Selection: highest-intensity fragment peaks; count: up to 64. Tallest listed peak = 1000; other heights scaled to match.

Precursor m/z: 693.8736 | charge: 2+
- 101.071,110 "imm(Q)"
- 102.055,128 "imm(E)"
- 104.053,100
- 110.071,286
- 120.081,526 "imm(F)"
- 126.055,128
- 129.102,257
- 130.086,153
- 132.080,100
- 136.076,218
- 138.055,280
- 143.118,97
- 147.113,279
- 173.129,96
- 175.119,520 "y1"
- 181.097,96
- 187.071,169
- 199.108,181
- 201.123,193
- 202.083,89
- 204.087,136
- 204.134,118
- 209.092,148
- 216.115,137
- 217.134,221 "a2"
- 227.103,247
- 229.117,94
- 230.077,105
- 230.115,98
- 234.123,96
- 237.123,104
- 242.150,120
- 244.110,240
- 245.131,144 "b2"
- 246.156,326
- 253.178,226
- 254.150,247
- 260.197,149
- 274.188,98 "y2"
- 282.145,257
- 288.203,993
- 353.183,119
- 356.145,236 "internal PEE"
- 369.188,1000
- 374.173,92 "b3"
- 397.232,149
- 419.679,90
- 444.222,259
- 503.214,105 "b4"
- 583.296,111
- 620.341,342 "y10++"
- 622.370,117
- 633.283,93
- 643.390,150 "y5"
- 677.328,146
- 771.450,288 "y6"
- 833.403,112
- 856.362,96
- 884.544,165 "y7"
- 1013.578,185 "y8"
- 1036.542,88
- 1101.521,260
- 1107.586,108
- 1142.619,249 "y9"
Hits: {"FPEEIQQQIVR": "very high, 99%"}
Chemical formula: C62H99N17O19
Calculated monoisotopic mass: 1385.7303 Da
Precursor mass error: +1.7 ppm
Share of listed intensity explained: 28%
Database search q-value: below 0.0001
Measured neutral mass: 1385.733 Da
Stretches of unproven order: Q7-I9

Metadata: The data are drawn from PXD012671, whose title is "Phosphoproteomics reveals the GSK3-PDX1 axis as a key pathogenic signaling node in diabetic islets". Organisms in this study: Homo sapiens and Mus musculus. Recorded for this sample: material: pancreatic islets. Enzyme used for proteolysis: trypsin. The peptide ions were fragmented by HCD; the mass spectrometer was Q Exactive.